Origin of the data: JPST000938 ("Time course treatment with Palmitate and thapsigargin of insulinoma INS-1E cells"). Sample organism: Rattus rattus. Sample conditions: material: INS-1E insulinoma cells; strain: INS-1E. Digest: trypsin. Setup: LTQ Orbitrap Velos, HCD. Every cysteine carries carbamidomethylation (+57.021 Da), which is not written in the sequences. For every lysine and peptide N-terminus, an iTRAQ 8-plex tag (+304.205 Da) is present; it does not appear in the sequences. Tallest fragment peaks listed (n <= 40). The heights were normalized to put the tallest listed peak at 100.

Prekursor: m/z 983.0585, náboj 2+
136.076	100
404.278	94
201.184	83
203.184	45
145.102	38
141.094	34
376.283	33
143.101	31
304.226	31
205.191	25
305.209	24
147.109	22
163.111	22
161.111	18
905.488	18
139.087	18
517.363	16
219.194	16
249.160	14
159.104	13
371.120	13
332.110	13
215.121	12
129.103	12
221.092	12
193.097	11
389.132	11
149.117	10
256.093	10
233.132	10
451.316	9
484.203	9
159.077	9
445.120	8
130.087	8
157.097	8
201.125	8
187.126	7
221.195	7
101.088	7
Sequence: VLGTDDLYGYLK
Estimated probability: 90%
Molecular formula: C77[13C]14H145N19[15N]2O26; Monoisotopic mass: 1964.1080 Da; Precursor mass error: -2.8 ppm; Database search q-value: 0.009; Protein: Casein kinase II subunit alpha (Csnk2a2, F7FH41); Position in protein: 361-372; Precursor neutral mass: 1964.102 Da
Assignments: 136.076: Y immonium, 404.278: b1, 376.283: a1, 305.209: intact tag, 905.488: b6, 517.363: b2, 332.110: internal-TDD, 389.132: internal-GTDD, 451.316: y1